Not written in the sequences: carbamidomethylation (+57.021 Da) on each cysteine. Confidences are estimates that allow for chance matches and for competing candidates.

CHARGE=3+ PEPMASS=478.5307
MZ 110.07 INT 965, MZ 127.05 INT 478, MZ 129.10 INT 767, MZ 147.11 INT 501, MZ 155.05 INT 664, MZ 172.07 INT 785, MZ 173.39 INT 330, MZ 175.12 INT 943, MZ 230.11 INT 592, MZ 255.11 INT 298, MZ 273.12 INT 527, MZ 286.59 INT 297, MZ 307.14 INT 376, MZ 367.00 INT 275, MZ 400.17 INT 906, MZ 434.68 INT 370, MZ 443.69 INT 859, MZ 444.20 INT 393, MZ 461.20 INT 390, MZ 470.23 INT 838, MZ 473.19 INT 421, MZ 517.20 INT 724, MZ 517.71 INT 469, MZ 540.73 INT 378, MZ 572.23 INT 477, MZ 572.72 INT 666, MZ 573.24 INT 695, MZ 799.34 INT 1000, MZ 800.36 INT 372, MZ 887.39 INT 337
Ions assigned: {"y1+ +K": 147.11, "y2+ +C": 307.14, "y3+ +H": 444.20, "y4+ +E": 573.24, "y6+ +PE": 799.34, "y6++": 400.17, "y7++ +S": 443.69, "y8++ +M(+15.99)": 517.20, "b2+ +GN": 172.07, "b3+ +T": 273.12, "y1-H2O+": 129.10, "y7-H2O++": 434.68, "y9-H2O++": 572.23, "y9-NH3++": 572.72, "b2-NH3+": 155.05, "b3-H2O+": 255.11, "TQ internal": 230.11, "Imm-H": 110.07}
Putative peptide: GNTQM(+15.99)SPEEHCK (0.99)
Modified residues: oxidation on M5; Formula: C55H88N18O23S2; Theoretical neutral mass: 1432.5711 Da; Error: -0.6 ppm; Share of listed intensity explained: 68%; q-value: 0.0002; Order taken from the database: G1-N2, P7-E8

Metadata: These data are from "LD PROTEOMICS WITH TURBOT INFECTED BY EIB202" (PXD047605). Sampled organism(s): Scophthalmus maximus. Sample conditions: material: liver lipid droplets; time: 48 hours post-injection; treatment: PBS injection (control). Digestion: trypsin. Fragmentation by HCD; spectra measured on Q Exactive HF.